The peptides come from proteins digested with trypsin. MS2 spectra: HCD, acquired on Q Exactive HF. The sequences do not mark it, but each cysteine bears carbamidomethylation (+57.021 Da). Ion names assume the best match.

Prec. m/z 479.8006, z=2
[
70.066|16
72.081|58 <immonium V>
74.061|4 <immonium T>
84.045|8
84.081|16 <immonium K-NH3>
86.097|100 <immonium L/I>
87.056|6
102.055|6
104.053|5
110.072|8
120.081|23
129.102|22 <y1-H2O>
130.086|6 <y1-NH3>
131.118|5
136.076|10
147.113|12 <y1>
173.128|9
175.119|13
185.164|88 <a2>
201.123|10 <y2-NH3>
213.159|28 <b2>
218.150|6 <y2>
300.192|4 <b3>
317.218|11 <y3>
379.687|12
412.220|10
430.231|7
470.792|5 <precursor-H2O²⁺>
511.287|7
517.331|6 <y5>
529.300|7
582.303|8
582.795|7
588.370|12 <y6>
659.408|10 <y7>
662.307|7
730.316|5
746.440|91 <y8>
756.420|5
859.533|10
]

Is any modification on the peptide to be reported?
The answer is no.

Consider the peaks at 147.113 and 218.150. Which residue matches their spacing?
The gap equals 71.037 and corresponds to alanine (A), which has a residue mass of 71.037.

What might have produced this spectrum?
VLSAATVVAK
Reliability: 99%